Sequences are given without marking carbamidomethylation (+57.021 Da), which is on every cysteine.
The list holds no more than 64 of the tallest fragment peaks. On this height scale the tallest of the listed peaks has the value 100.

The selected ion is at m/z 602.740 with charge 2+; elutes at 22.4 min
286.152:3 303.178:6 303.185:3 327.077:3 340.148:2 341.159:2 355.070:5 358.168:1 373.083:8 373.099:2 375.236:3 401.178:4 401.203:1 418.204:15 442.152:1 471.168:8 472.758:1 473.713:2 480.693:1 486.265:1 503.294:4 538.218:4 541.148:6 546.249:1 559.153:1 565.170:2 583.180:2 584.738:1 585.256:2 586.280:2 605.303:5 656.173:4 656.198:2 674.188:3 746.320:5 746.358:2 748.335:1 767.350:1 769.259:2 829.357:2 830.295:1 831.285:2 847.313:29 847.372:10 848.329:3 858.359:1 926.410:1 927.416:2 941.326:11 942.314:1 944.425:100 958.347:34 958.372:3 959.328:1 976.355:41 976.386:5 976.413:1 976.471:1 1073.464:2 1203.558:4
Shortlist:
  EVEY[Phospho]WDQR | confident, 99%
Modified residues: phosphorylation on Y4; Formula: C50H70N13O20P; Intensity explained: 39%; Cleavages seen: 5 of 7; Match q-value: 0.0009; Measured neutral mass: 1203.465 Da
Interpreted peaks: y2 303.178; y3 418.204; y5 847.313; y6 976.355; y7^2 538.218; y2-17 286.152; y3-17 401.178; y5-17 830.295; y6-18 958.347; y6-17 959.328; b3-18 340.148; b4-18 583.180; b5-18 769.259; internal EY[Phospho]WD 674.188

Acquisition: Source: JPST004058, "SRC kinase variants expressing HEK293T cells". The sample originates from Homo sapiens. Sample details: strain: HEK293T; material: cell lysate; extract: TiO2 phosphopeptide enrichment. The peptides result from digestion with trypsin.